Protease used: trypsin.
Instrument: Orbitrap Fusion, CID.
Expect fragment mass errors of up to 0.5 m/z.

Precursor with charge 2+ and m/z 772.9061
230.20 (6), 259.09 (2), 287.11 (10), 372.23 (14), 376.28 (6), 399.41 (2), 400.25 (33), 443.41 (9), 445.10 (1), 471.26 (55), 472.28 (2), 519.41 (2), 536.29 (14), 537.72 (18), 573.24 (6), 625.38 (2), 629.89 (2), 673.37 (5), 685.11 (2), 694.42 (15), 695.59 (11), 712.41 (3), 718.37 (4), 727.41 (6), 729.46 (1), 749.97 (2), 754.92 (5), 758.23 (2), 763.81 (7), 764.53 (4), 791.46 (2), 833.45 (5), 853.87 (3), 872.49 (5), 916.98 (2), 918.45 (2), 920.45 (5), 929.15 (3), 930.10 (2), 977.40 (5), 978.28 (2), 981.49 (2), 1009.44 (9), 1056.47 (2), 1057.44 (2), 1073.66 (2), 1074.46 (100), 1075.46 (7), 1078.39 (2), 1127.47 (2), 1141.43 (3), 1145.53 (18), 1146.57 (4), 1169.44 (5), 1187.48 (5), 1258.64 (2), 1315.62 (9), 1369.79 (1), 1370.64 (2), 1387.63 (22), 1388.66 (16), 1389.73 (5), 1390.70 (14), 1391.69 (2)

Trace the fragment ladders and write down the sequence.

The precursor is at m/z 772.9061, its charge is 2+, and its neutral mass is 1543.798 Da.

y series read C-terminus first; origin at water plus a proton (19.018):
y1 376.28: +357.26 = K(+229.16)
y2 536.29: +160.01 = C(+57.02)
y3 673.37: +137.08 = H
y4 833.45: +160.08 = C(+57.02)
y5 920.45: +87.00 = S
y6 977.40: +56.95 = G
y7 1074.46: +97.06 = P
y8 1145.53: +71.07 = A
From the last y ion to the whole peptide (MH+): 399.27 = possibly A + V, or G + L/I, after taking off the terminal +229.16

We read the b series from the N-terminus, starting from a proton (1.007):
b1 287.11: +286.10 = G with the terminal +229.16
b2 400.25: +113.14 = L/I
b3 471.26: +71.01 = A
b5 625.38: +154.12 = possibly G + P
b6 712.41: +87.03 = S
b7 872.49: +160.08 = C(+57.02)
b8 1009.44: +136.95 = H
b9 1169.44: +160.00 = C(+57.02)
Taking water and the last b ion from MH+ leaves 357.35 = K(+229.16)

matched_peptide = [TMT6plex]-GLAPGSC[Carbamidomethyl]HC[Carbamidomethyl]K[TMT6plex]; calculated_mass = 1543.800 Da. The mass differences alone cannot distinguish L from I.

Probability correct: 99%
Assigned peaks: 259.09 (a1), 287.11 (b1), 372.23 (a2), 376.28 (y1), 400.25 (b2), 443.41 (a3), 471.26 (b3), 472.28 (b3 13C), 519.41 (y2-NH3), 536.29 (y2), 537.72 (y7 2+), 573.24 (y8 2+), 625.38 (b5), 673.37 (y3), 694.42 (b6-H2O), 712.41 (b6), 763.81 (parent-H2O 2+), 833.45 (y4), 872.49 (b7), 920.45 (y5), 977.40 (y6), 978.28 (y6 13C), 1009.44 (b8), 1056.47 (y7-H2O), 1074.46 (y7), 1075.46 (y7 13C), 1127.47 (y8-H2O), 1141.43 (a9), 1145.53 (y8), 1146.57 (y8 13C), 1169.44 (b9)